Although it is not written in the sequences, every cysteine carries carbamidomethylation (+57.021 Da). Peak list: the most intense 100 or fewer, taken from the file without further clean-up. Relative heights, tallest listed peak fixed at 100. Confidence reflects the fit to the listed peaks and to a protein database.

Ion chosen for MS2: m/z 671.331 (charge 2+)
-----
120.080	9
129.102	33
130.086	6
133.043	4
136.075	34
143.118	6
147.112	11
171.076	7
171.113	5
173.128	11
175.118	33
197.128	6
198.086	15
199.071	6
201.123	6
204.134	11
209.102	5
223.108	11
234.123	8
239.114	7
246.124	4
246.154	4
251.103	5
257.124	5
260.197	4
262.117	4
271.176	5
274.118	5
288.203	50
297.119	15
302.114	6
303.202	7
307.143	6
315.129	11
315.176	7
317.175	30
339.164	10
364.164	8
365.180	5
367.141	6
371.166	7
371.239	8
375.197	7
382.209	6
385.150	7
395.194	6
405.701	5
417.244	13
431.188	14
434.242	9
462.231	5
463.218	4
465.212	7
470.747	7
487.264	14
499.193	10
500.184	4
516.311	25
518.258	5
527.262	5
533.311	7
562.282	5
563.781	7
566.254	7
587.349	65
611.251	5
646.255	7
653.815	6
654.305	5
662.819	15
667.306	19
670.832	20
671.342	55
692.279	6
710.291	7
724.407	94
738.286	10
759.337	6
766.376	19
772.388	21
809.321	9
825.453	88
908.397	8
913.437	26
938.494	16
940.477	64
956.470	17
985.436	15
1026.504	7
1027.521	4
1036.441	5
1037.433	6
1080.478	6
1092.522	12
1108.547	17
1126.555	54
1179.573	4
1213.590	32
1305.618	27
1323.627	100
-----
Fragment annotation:
| m/z | ion |
|---|---|
| 175.118 | y1 +R |
| 288.203 | y2 +L |
| 417.244 | y3 +E |
| 516.311 | y4 +V |
| 587.349 | y5 +A |
| 724.407 | y6 +H |
| 825.453 | y7 +T |
| 940.477 | y8 +D |
| 470.747 | y8²⁺ |
| 1126.555 | y9 +W |
| 563.781 | y9²⁺ |
| 1213.590 | y10 +S |
| 271.176 | y2-NH3 |
| 462.231 | y8-NH3²⁺ |
| 1108.547 | y9-H2O |
| 198.086 | b2-H2O |
| 199.071 | b2-NH3 |
| 385.150 | b3-NH3 |
| 499.193 | b4-H2O |
| 738.286 | b6-NH3 |
| 809.321 | b7-NH3 |
| 1036.441 | b9-H2O |
| 1037.433 | b9-NH3 |
| 662.819 | p-NH3²⁺ |
| 143.118 | internal AV-CO |
| 171.113 | internal AV |
| 209.102 | internal HA |
| 239.114 | internal TH |
| 246.124 | internal SW-CO |
| 274.118 | internal SW |
| 302.114 | internal WD |
Proposed peptide: QSWDTHAVELR - 99%
Elemental formula: C58H88N18O19; Intensity explained: 45%; Bond coverage: 10 of 10; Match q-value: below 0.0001; Order not fixed by the main ion series: none

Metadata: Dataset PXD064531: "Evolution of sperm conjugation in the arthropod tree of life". Experimental condition: organism: Cuerna striata; material: spermatostyles (pooled from several males); extract: SDS-PAGE gel slice, in-gel tryptic digest; fraction: gel slice 4. Digestion was done with trypsin. MS instrument: Orbitrap Fusion Lumos.